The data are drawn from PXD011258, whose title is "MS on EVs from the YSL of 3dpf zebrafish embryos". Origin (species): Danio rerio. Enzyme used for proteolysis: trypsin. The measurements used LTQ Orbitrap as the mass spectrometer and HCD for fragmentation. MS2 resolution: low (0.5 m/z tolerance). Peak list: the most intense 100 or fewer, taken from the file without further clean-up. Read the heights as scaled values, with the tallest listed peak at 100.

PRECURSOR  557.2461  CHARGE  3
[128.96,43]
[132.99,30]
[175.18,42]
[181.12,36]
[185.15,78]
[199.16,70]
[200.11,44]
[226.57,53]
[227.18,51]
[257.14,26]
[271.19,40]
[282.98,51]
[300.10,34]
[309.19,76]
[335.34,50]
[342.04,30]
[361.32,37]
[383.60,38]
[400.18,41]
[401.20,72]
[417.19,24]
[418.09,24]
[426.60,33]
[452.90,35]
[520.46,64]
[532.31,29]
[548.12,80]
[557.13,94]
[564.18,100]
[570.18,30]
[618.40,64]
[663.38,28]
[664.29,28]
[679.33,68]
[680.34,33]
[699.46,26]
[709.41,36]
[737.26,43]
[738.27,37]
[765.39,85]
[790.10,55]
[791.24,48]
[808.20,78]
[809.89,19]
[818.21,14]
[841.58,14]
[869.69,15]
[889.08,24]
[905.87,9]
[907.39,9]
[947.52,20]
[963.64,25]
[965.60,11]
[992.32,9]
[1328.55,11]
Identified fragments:
y1	175.18
y2	335.34
y4	564.18
y5	679.33
y6	808.20
b3	401.20
b4	548.12
b6	765.39
b6++	383.60
a1	128.96
y5 13C	680.34
Candidates:
#1 RIMFC(+57.02)GPEDQTC(+57.02)R [near certain]
Monoisotopic mass: 1668.7171 Da
Backbone bonds with an ion: 8 of 12
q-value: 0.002
Protein: Integrin alpha-4 isoform X1 (itga4, A0AC58GHP5)
Protein positions: 874-886
Species: Danio rerio
Precursor neutral mass: 1668.716 Da
Order taken from the database: R1-M3, C5-G6, Q10-T11